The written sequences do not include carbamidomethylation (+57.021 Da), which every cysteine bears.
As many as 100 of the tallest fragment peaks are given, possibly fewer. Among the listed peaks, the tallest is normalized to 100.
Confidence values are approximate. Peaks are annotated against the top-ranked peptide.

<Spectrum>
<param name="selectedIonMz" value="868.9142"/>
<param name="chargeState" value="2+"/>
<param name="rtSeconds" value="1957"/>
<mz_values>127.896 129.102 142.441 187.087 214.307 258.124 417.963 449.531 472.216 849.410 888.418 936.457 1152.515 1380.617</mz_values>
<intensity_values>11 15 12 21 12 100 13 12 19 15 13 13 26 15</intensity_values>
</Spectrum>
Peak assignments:
258.124: b2
1152.515: y10
472.216: b4
1380.617: y12
849.410: y7
936.457: y8
888.418: b8
Likeliest peptide: AWVDISESNQFDVAR (confidence 90%)
Mass error: -1.6 ppm | Matched intensity: 68% | Bonds covered: 6 of 14 | Taxon: Anncaliia algerae | Observed mass: 1735.814 Da

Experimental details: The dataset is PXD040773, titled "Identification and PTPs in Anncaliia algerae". Organism: Anncaliia algerae. Sample conditions: material: purified polar tubes from germinated spores; extract: sequential extract: 2.5% SDS, then 2.5% SDS with 100 mM DTT. Proteins were digested with trypsin. Instrument used: Q Exactive HF. Fragmentation used: HCD.